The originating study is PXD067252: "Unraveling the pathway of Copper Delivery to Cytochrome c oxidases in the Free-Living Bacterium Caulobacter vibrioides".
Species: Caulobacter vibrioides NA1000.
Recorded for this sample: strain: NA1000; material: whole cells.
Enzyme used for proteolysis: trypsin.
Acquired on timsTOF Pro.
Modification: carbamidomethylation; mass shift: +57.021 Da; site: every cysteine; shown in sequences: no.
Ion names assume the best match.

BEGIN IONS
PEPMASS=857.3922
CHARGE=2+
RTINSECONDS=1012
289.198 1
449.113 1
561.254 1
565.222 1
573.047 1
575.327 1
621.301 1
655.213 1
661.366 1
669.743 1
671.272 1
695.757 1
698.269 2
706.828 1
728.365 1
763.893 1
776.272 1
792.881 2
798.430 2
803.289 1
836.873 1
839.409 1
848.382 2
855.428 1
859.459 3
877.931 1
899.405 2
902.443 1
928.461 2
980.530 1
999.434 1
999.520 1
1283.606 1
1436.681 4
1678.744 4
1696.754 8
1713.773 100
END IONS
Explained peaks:
y6	661.366
b6-H2O	698.269
y13^2	728.365
y14^2	792.881
y7	798.430
precursor-H2O^2	848.382
precursor	1713.773
Match: (ac)-SEQNNTAEHSTGQLR (fairly high, 90%)
Mods: acetylation on the N-terminus; Elemental formula: C67H108N24O29; Mass error: -0.9 ppm; Bonds covered: 4 of 14; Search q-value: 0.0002; Protein match: Cation/multidrug efflux pump AcrB (acrB, A0A0H3CCS3); Position in protein: 2-16; Taxon: Caulobacter vibrioides; Measured neutral mass: 1712.770 Da; Order not fixed by the main ion series: Q3-E8, S10-R15